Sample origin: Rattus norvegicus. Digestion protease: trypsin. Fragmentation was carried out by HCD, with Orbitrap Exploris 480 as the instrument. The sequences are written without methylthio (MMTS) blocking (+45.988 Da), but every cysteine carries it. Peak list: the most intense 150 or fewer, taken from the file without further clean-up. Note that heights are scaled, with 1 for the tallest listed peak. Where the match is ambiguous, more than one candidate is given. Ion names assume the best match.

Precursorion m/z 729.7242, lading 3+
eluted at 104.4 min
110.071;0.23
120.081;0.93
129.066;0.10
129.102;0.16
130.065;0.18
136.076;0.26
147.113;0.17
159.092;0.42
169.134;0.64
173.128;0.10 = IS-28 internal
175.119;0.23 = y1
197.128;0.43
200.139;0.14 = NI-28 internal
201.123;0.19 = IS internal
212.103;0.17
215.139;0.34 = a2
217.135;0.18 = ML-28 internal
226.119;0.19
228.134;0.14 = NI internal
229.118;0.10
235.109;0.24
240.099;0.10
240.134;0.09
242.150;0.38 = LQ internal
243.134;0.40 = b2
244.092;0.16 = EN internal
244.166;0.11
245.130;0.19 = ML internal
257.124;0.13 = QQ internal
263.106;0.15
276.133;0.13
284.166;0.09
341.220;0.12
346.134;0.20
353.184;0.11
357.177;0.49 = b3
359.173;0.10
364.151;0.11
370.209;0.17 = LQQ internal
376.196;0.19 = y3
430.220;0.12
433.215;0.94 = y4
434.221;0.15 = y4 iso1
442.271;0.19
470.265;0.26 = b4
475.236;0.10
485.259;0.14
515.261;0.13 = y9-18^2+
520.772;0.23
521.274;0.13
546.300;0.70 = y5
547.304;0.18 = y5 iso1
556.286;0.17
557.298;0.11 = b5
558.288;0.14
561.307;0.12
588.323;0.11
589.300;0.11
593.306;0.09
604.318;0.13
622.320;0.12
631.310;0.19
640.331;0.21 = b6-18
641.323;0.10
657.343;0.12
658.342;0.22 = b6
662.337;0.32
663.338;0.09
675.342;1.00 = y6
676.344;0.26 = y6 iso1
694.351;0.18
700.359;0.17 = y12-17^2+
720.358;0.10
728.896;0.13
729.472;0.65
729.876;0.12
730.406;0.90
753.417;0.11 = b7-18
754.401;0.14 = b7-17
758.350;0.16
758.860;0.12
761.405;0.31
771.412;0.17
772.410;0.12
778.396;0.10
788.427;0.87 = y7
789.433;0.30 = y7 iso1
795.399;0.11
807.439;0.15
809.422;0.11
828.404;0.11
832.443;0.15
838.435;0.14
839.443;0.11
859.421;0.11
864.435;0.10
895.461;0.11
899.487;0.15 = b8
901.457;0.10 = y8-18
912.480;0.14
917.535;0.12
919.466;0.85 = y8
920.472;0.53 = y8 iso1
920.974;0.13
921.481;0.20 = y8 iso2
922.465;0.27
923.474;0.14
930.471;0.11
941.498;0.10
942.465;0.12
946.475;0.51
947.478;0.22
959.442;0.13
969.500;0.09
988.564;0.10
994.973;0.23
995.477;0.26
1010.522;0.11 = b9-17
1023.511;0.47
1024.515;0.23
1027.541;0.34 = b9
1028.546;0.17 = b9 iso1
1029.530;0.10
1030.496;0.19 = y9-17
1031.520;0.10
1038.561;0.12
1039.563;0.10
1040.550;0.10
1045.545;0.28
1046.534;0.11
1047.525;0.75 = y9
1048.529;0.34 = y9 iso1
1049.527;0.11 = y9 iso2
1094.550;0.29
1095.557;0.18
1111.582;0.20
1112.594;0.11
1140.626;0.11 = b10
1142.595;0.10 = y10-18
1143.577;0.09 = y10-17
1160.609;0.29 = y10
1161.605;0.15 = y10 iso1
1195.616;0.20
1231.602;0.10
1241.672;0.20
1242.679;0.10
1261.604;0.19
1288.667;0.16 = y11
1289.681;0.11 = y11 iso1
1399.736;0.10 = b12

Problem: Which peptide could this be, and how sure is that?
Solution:
- IENISTLQQLQMLELGSNR | 0.99